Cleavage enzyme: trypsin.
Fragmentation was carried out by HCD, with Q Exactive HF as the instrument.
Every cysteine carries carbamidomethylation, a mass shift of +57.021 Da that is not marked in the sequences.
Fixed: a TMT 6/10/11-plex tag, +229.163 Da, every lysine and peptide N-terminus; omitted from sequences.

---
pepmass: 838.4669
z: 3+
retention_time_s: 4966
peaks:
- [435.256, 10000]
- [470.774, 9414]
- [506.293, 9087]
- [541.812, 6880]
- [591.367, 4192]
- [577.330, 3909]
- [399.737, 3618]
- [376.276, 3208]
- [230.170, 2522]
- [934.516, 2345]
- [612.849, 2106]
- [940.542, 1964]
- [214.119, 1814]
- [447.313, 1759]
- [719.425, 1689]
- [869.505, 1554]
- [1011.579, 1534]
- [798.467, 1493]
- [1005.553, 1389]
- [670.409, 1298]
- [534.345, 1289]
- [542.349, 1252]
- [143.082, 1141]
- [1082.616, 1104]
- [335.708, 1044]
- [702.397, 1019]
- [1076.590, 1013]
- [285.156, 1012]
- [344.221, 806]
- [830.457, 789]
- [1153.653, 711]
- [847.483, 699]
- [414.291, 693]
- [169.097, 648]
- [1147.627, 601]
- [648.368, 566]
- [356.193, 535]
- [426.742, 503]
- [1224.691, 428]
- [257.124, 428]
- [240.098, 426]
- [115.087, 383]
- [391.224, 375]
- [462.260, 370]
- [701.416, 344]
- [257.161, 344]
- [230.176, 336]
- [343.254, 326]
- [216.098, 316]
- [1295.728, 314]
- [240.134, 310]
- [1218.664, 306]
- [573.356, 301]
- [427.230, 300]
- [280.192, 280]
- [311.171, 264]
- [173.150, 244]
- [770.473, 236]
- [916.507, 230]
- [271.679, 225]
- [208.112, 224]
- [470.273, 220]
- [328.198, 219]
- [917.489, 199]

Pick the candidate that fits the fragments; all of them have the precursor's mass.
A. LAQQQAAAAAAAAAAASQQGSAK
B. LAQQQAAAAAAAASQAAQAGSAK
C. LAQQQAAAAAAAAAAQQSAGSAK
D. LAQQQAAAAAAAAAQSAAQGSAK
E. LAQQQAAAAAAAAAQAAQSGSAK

Option: A; peptide: LAQQQAAAAAAAAAAASQQGSAK.

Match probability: 99%
Peaks accounted for: {"214.119": "int(AAA)", "216.098": "int(GSA)", "230.170": "intact tag", "285.156": "int(AAAA)", "343.254": "b1", "376.276": "y1", "414.291": "b2", "447.313": "y2", "534.345": "y3", "542.349": "b3", "573.356": "y4-H2O", "591.367": "y4", "670.409": "b4", "701.416": "y5-H2O", "702.397": "y5-NH3", "719.425": "y5", "770.473": "a5", "798.467": "b5", "830.457": "y6-NH3", "847.483": "y6", "869.505": "b6", "916.507": "y7-H2O", "917.489": "y7-NH3", "934.516": "y7", "940.542": "b7", "1005.553": "y8", "1011.579": "b8", "1076.590": "y9", "1082.616": "b9", "1147.627": "y10", "1153.653": "b10", "1218.664": "y11", "1224.691": "b11", "1295.728": "b12"}